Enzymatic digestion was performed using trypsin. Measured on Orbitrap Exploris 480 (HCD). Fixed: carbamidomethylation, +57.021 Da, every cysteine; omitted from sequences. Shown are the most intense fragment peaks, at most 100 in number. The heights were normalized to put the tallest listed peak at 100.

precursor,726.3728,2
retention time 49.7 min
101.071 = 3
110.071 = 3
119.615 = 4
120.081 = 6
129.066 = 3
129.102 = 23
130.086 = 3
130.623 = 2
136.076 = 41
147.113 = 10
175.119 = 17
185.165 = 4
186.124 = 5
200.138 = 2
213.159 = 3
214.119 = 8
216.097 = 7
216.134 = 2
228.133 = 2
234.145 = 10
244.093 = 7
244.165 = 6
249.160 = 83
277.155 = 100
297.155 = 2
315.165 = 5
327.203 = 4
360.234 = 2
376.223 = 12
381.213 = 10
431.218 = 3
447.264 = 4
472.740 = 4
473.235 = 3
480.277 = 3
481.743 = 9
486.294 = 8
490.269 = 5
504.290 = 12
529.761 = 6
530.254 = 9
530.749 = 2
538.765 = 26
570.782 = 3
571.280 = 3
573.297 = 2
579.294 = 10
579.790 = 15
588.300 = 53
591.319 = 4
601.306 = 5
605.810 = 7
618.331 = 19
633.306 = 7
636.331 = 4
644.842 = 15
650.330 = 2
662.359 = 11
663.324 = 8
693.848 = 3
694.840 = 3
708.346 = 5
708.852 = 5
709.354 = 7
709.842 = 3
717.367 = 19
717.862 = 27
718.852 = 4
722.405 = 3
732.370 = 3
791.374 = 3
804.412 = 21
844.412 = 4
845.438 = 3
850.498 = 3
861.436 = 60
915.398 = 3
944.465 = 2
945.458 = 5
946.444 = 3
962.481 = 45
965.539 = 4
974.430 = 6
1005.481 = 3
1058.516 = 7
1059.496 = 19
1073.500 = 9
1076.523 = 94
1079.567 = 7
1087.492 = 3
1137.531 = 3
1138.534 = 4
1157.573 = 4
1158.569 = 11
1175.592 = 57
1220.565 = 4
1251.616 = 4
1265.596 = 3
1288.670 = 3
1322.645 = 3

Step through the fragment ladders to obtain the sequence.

Charge 2+ and m/z 726.3728 put the neutral mass of the precursor at 1450.731 Da.

Series: y; read from: C-terminus; start: water plus a proton (19.018):
y1 175.119: +156.101 = R
y3 360.234: +185.115 = tentatively G + K, order unknown
y4 447.264: +87.030 = S
y5 504.290: +57.026 = G
y6 618.331: +114.041 = N
y7 804.412: +186.081 = W
y8 861.436: +57.024 = G
y9 962.481: +101.045 = T
y10 1076.523: +114.042 = N
y11 1175.592: +99.069 = V
y12 1288.670: +113.078 = L/I
Last y ion to MH+: 163.07 = Y

b ladder, read from the N-terminal end, beginning with a proton (1.007):
b2 277.155: +276.148 = tentatively L/I + Y, order unknown
b3 376.223: +99.068 = V
b4 490.269: +114.046 = N
b5 591.319: +101.050 = T
b ion 1005.481: +414.162 = residues not identified by this step

The steps fix YLVNTGWNGS[185.115 Da]R, where a mass stands for residues that they leave open. Any L could be I.

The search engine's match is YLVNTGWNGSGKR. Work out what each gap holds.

- GK: calculated 185.116, observed 185.115
The peptide's calculated mass is 1450.732 Da.

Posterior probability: 99%
Annotation:
b2	277.155
y10	1076.523
a2	249.160
y8	861.436
y11	1175.592
y11(2+)	588.300
y9	962.481
Imm-Y	136.076
parent-NH3(2+)	717.862
y10(2+)	538.765
y7	804.412
y6	618.331
parent-H2O(2+)	717.367
y10-NH3	1059.496
y1	175.119
y12(2+)	644.842
y11-NH3(2+)	579.790
y5	504.290
b3	376.223
y11-NH3	1158.569
y11-H2O(2+)	579.294
y10-NH3(2+)	530.254
y9(2+)	481.743
internal VN	214.119
y10-H2O	1058.516
internal NT	216.097
y10-H2O(2+)	529.761
b4	490.269
y9-NH3	945.458
internal GK	186.124
internal VNT	315.165
y6-NH3	601.306
y9-H2O(2+)	472.740
internal LV-CO	185.165
y12-NH3(2+)	636.331
internal LVN	327.203
y8-NH3	844.412
b5	591.319
y11-H2O	1157.573
y4	447.264
internal LV	213.159
y12	1288.670
b9	1005.481
y8(2+)	431.218
b4-NH3	473.235
y3	360.234
b5-H2O	573.297
internal VNT-H2O	297.155
y9-H2O	944.465